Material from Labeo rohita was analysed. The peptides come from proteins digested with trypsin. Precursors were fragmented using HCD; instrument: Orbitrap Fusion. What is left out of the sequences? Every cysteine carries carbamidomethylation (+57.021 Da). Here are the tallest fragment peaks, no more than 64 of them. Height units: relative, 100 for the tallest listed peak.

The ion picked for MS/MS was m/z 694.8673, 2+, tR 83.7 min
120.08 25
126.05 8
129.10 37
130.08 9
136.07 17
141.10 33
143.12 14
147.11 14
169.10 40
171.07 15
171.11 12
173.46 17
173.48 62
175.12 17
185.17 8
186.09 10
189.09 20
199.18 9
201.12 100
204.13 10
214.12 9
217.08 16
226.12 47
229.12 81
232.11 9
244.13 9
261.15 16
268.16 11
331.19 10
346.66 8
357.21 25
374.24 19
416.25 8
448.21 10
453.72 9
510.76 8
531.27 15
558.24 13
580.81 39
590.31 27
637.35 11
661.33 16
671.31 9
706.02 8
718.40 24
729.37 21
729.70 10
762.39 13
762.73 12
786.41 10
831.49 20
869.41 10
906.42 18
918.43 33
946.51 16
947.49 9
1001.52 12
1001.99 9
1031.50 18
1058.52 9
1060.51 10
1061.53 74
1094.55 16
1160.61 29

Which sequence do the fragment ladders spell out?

Precursor neutral mass is 1387.720 Da (m/z 694.8673, charge state 2+).

For the y series, read from the C-terminus and start from water plus a proton (19.018):
y1 147.11: +128.09 = K
y2 204.13: +57.02 = G
y3 261.15: +57.02 = G
y4 374.24: +113.09 = L/I
y6 590.31: +216.07 = a gap (could be D + T, or E + S, in either order)
y7 718.40: +128.09 = K
y8 831.49: +113.09 = L/I
y9 946.51: +115.02 = D
y10 1061.53: +115.02 = D
y11 1160.61: +99.08 = V
Beyond the last y ion, up to the whole peptide (MH+): 228.12 = a gap (could be D + L/I, or E + V, in either order)

b ladder (N-terminus first), start = proton (1.007):
b2 229.12: +228.11 = a gap (could be D + L/I, or E + V, or M + P, in either order)
b 558.24: +329.12 = an unassigned stretch

What the steps support is [228.11 Da]VDDLK[216.07 Da]LGGK; they leave the rest open. L stands for leucine or isoleucine, which have the same mass.

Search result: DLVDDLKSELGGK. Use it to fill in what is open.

228.11 Da is DL, whose residues add up to 228.111.
216.07 Da is SE, whose residues add up to 216.075.
Total: 1387.719 Da calculated, 1387.720 Da from the precursor.

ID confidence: very high
Ion assignments: 201.12 is a2+, 229.12 is b2+, 1061.53 is y10+, 580.81 is y11++, 129.10 is y1-H2O+, 1160.61 is y11+, 590.31 is y6+, 357.21 is y4-NH3+, 718.40 is y7+, 831.49 is y8+, 189.09 is int SE-CO, 374.24 is y4+, 261.15 is y3+, 217.08 is int SE, 946.51 is y9+, 531.27 is y10++, 147.11 is y1+, 143.12 is int LG-CO, 558.24 is b5+, 171.11 is int LG, 637.35 is y12++, 204.13 is y2+, 244.13 is y3-NH3+, 130.08 is y1-NH3+, 416.25 is y8++